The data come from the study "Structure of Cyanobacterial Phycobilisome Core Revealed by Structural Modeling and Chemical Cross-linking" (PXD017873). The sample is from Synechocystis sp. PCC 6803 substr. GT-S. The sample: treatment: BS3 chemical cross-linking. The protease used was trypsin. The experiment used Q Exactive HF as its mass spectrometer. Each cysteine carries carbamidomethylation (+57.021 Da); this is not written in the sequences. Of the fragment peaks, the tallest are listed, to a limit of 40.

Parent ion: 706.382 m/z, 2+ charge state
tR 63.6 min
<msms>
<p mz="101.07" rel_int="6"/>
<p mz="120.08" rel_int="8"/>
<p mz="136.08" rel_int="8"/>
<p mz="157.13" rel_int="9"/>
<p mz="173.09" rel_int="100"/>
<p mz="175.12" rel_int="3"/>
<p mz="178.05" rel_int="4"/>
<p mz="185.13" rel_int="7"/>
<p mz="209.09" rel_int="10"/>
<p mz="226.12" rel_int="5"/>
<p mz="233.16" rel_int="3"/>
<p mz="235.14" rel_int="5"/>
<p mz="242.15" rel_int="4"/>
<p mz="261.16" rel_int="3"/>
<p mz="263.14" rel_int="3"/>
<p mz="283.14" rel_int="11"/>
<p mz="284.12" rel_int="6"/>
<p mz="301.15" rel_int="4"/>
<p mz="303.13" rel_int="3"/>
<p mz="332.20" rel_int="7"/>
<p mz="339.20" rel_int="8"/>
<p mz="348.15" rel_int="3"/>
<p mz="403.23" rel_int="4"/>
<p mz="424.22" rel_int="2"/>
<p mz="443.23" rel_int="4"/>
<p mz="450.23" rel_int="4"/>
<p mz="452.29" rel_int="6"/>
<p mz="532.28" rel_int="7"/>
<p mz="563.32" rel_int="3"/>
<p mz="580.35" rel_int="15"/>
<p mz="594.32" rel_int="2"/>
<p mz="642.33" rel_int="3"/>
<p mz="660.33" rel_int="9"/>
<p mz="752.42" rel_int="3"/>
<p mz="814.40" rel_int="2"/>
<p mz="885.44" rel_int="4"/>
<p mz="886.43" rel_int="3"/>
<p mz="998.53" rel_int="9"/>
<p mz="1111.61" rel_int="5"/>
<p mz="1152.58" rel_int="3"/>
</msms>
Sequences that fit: {"ALFAEQPQLIQPG": 0.99}
Modifications: none; Formula: C65H102N16O19; Backbone bonds with an ion: 9 of 12; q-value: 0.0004; Observed mass: 1410.749 Da; Cleavage: one end was not made by the enzyme
Peak assignments: Q immonium = 101.07, F immonium = 120.08, a2 = 157.13, y2 = 173.09, b2 = 185.13, internal-QP = 226.12, internal-LF-28 = 233.16, internal-QL = 242.15, internal-LF = 261.16, y3-18 = 283.14, y3-17 = 284.12, y3 = 301.15, b3 = 332.20, internal-PQL = 339.20, internal-FAE = 348.15, b4 = 403.23, internal-PQLI = 452.29, b5 = 532.28, internal-PQLIQ = 580.35, b6-18 = 642.33, b6 = 660.33, y7 = 752.42, b8 = 885.44, b9 = 998.53, b10 = 1111.61